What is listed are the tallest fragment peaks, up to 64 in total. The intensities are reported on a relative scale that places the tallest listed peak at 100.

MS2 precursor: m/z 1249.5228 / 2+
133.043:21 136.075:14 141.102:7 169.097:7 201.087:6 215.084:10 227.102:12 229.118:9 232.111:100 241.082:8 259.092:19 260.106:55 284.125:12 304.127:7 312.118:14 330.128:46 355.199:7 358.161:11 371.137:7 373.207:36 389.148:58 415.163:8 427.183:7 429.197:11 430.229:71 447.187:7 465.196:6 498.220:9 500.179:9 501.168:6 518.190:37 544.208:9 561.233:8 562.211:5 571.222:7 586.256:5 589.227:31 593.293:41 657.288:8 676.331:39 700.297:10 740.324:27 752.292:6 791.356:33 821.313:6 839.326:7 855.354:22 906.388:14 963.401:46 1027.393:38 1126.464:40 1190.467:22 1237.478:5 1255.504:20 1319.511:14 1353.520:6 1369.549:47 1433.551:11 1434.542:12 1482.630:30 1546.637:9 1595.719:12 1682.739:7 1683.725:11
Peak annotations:
373.207,y3 +PEK
430.229,y4 +G
593.293,y5 +Y
740.324,y6 +M(ox)
855.354,y7 +D
1027.393,y9 +GD
1190.467,y10 +Y
1319.511,y11 +E
1433.551,y12 +N
1546.637,y13 +L
260.106,b2 +C(cam)V
389.148,b3 +E
518.190,b4 +E
589.227,b5 +A
752.292,b6 +Y
839.326,b7 +S
355.199,y3-H2O
676.331,y6-CH4SO
791.356,y7-CH4SO
906.388,y8-CH4SO
963.401,y9-CH4SO
1126.464,y10-CH4SO
1255.504,y11-CH4SO
1369.549,y12-CH4SO
1482.630,y13-CH4SO
1595.719,y14-CH4SO
371.137,b3-H2O
500.179,b4-H2O
571.222,b5-H2O
821.313,b7-H2O
133.043,a1
232.111,a2
561.233,a5
201.087,int. EA
227.102,int. PE
229.118,int. VE
241.082,int. EE-H2O
259.092,int. EE
284.125,int. GPE
312.118,int. EEA-H2O
330.128,int. EEA
358.161,int. VEE
429.197,int. VEEA
447.187,int. YGPE
136.075,immonium Y
1434.542,y12 isotope
Proposed peptide: C(cam)VEEAYSLLNEYGDDM(ox)YGPEK, almost certain
Molecular formula: C107H156N24O41S2; Calculated monoisotopic mass: 2497.0301 Da; Precursor error: +0.4 ppm; Measured neutral mass: 2497.031 Da; Order not shown by the fragments: C1-V2, G13-D14, P19-K21

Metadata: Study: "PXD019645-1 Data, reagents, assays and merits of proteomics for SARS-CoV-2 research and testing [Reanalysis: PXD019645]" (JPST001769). The enzyme used for digestion was trypsin. Mass spectrometer: Orbitrap Fusion Lumos.